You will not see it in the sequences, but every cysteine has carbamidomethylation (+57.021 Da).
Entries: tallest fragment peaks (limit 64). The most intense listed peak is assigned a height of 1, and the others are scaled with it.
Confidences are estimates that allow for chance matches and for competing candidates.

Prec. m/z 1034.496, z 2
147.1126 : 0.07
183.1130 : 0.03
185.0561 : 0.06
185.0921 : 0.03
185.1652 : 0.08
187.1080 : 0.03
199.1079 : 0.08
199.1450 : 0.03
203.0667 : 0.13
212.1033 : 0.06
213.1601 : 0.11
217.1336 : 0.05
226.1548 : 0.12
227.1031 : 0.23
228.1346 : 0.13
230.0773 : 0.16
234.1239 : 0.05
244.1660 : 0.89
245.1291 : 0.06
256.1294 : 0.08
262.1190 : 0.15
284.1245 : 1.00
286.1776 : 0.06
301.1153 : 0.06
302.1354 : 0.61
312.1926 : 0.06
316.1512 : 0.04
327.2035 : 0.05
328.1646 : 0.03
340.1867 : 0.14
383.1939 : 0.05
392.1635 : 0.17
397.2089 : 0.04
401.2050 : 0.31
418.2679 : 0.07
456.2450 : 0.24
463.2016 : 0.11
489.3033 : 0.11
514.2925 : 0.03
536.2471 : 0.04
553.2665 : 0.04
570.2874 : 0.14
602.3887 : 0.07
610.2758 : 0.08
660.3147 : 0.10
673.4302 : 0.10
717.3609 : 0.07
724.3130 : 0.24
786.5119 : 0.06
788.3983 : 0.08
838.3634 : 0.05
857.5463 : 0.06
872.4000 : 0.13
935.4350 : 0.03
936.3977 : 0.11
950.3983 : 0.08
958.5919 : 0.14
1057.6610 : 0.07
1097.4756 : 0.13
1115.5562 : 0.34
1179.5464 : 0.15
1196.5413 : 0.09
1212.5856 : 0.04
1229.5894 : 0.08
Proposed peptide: DSVVLNFNPFM(+15.99)AFNPDPK
Certainty: high
Modifications: oxidation on M11; Theoretical neutral mass: 2066.9772 Da; Matched intensity: 70%; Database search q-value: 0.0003; Protein's organism: Mus musculus; Measured neutral mass: 2066.977 Da; Residues the ladder does not order: D1-S2, N6-N8, P9-F10, P15-D16
Fragment assignments: 284.1245 -> b_3-H2O; 244.1660 -> y_2; 302.1354 -> b_3; 1115.5562 -> b_10-H2O; 401.2050 -> b_4; 724.3130 -> int PFM(+15.99)AFN; 456.2450 -> y_4; 392.1635 -> int PFM(+15.99); 1179.5464 -> y_10; 262.1190 -> int NF; 570.2874 -> y_5; 203.0667 -> b_2; 228.1346 -> int LN; 872.4000 -> b_8-NH3; 226.1548 -> y_2-H2O; 213.1601 -> int VL; 463.2016 -> int PFM(+15.99)A; 788.3983 -> y_7; 185.1652 -> int VL-CO; 147.1126 -> y_1; 717.3609 -> y_6; 212.1033 -> int NP; 286.1776 -> int SVV; 185.0561 -> b_2-H2O; 245.1291 -> int PF; 217.1336 -> int PF-CO; 234.1239 -> int NF-CO; 327.2035 -> int VLN; 383.1939 -> b_4-H2O; 553.2665 -> y_5-NH3; 187.1080 -> int SV; 514.2925 -> b_5; 199.1450 -> int VV; 935.4350 -> y_8

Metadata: Sample source (organism): Mus musculus. Sample details: material: heart mitochondria; extract: digitonin, BN-PAGE gel slices. Proteolysis: trypsin. The mass spectrometer was Q Exactive. Fragments with a clear isotope pattern were recalculated as singly charged ions.